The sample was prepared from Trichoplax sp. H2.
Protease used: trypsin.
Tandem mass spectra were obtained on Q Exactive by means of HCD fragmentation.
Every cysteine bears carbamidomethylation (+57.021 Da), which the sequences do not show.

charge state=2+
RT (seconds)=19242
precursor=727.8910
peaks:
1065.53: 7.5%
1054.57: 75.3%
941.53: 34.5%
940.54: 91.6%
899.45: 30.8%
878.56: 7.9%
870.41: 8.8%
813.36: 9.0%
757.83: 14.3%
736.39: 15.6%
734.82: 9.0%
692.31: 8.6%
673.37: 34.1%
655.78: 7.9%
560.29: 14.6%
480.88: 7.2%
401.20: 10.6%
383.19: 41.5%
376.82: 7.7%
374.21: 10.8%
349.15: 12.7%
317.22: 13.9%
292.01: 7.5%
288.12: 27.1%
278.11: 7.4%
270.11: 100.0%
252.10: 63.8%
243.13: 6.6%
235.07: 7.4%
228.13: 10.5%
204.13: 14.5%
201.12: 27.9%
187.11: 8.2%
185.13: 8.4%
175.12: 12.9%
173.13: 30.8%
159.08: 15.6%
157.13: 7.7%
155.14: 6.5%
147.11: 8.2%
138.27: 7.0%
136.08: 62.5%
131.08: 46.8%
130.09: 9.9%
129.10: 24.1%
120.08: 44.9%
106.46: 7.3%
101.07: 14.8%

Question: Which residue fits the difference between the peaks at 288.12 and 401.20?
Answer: For a gap of 113.08, the match is leucine or isoleucine (L/I), with residue mass 113.08.

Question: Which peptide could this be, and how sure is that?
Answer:
* [+42.0106]-ASSINPAVLWAQR [0.99]

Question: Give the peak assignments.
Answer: 175.12 = y1, 374.21 = y3, 560.29 = y4, 673.37 = y5, 940.54 = y8, 1054.57 = y9, 288.12 = b3, 401.20 = b4, 270.11 = b3-H2O, 383.19 = b4-H2O, 101.07 = imm(Q)

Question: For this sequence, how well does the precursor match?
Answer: By calculation the m/z is 727.8912, which means an error of -0.2 ppm.

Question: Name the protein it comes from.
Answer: CS domain-containing protein (TRIADDRAFT_54888, B3RT99, Trichoplax adhaerens), residues 2 to 14.

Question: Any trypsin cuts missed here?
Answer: None present.

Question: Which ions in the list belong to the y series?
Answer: y1, y3, y4, y5, y8 and y9.